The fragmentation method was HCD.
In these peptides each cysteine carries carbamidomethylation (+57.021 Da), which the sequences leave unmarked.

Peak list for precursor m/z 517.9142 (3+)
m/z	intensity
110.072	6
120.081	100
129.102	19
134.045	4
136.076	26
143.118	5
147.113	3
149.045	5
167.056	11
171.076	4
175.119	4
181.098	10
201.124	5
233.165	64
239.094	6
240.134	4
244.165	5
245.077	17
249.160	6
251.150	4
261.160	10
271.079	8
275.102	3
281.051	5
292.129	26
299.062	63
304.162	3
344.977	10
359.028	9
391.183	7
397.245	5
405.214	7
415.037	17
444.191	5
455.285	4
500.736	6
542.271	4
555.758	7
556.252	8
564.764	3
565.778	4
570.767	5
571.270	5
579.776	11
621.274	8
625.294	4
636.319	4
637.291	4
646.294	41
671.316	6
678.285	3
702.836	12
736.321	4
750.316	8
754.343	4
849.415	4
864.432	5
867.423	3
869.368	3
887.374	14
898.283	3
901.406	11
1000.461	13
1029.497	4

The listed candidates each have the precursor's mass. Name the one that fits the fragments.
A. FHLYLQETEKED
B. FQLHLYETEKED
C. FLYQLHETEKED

Answer: C, FLYQLHETEKED. b and y ions with a match: 5 for A, 5 for B and 12 for C.

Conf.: 99%
Peak labels: 110.072 [immonium H]; 120.081 [immonium F]; 134.045 [y1]; 136.076 [immonium Y]; 233.165 [a2]; 245.077 [y2-H2O]; 251.150 [int(LH)]; 261.160 [b2]; 292.129 [int(YQ)]; 391.183 [y3]; 405.214 [int(LYQ)]; 444.191 [y7++]; 500.736 [y8++]; 542.271 [int(YQLH)]; 555.758 [y9-H2O++]; 556.252 [y9-NH3++]; 564.764 [y9++]; 621.274 [y5]; 637.291 [y10-H2O++]; 646.294 [y10++]; 702.836 [y11++]; 750.316 [y6]; 869.368 [y7-H2O]; 887.374 [y7]; 1000.461 [y8]